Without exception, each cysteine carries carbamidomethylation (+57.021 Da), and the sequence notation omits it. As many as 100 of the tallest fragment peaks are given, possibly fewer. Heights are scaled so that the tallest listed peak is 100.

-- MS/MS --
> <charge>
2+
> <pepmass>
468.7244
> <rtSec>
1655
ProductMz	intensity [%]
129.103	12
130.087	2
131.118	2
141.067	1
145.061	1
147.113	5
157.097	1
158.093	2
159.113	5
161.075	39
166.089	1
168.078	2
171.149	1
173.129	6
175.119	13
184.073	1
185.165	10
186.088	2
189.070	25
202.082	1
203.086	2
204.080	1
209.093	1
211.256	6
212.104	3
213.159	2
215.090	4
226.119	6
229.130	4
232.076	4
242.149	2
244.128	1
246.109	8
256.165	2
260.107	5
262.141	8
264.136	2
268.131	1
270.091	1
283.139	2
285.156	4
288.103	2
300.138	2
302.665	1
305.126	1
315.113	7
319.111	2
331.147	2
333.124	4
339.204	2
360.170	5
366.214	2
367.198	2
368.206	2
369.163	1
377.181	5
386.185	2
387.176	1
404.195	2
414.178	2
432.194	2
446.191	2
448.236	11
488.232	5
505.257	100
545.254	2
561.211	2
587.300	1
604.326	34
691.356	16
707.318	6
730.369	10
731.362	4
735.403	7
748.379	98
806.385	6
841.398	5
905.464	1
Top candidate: GMGSVGAMAR (confidence 99%)
Mods: none
Calculated monoisotopic mass: 935.4317 Da
Precursor error: +2.7 ppm
Matched intensity: 74%
Bond coverage: 6 of 9
From protein: Inosine-5'-monophosphate dehydrogenase (guaB, Q577G1)
Organism: Brucella abortus
Neutral mass: 935.434 Da
Annotation: y5 = 505.26, y8 = 748.38, a2 = 161.08, y6 = 604.33, b2 = 189.07, y7 = 691.36, y1 = 175.12, internal VG-CO = 129.10, y4 = 448.24, y8-H2O = 730.37, b4-H2O = 315.11, internal GSV-H2O = 226.12, y5-NH3 = 488.23, y3-NH3 = 360.17, internal GAM = 260.11, b4 = 333.12, y2-NH3 = 229.13, b5-H2O = 414.18, b5 = 432.19, y1-NH3 = 158.09, internal AM = 203.09, a5 = 404.20, internal GAMA = 331.15, internal GS = 145.06, internal VG = 157.10, y6-NH3 = 587.30, internal GSV = 244.13, a4 = 305.13, y6^2+ = 302.67

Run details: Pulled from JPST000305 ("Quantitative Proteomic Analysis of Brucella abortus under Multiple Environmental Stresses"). Origin (species): Brucella abortus. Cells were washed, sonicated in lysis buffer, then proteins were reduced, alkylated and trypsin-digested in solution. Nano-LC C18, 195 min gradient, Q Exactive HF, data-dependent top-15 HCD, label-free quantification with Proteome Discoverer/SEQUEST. Conditions of this sample: strain: 104-M; material: cells. The enzyme used for digestion was trypsin.